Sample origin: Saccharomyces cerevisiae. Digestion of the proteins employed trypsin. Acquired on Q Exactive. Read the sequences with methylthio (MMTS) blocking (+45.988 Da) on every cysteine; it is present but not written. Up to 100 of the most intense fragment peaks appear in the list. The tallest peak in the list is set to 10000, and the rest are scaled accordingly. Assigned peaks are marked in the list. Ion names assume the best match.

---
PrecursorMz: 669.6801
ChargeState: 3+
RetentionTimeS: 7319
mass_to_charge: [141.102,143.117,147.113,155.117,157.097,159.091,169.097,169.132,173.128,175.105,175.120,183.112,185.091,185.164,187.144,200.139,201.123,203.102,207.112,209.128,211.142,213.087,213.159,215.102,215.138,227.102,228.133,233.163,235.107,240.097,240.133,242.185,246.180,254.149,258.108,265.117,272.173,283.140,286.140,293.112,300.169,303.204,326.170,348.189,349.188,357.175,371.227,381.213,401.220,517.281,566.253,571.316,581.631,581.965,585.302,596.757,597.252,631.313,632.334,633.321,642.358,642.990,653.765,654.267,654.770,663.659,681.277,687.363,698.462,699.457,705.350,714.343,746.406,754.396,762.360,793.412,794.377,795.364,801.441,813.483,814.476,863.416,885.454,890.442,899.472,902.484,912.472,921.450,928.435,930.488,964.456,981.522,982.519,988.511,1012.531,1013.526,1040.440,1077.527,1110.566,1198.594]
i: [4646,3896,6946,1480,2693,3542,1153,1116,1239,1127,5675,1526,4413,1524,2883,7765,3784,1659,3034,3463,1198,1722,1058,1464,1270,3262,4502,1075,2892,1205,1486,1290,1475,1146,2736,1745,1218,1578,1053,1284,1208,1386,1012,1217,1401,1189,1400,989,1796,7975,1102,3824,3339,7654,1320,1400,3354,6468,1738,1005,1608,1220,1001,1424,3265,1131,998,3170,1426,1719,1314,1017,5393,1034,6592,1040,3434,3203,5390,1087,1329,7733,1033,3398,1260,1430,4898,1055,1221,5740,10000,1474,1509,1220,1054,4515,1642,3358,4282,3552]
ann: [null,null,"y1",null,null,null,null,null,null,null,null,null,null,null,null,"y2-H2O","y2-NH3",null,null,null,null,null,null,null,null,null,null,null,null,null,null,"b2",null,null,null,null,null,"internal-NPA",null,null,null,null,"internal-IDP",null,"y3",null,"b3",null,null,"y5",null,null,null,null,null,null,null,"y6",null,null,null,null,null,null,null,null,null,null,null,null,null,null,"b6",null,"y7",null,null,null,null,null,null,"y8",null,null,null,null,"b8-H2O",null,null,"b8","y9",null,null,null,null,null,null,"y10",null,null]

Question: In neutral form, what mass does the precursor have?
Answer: M = (m/z − 1.00728) × 3 = 2006.018 Da.

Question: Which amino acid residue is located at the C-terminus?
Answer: It is lysine (K).

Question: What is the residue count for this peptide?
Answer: Peptide length = 18 residues.

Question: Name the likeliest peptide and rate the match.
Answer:
  LKEFIDPSITTMNPAMAK: 99%

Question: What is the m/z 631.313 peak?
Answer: The peak at m/z 631.313 is y6: the last 6 residues (NPAMAK), charge 1+.

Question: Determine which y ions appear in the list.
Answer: y1, y3, y5, y6, y7, y8, y9 and y10.

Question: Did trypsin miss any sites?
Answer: 1 left uncut: after K2.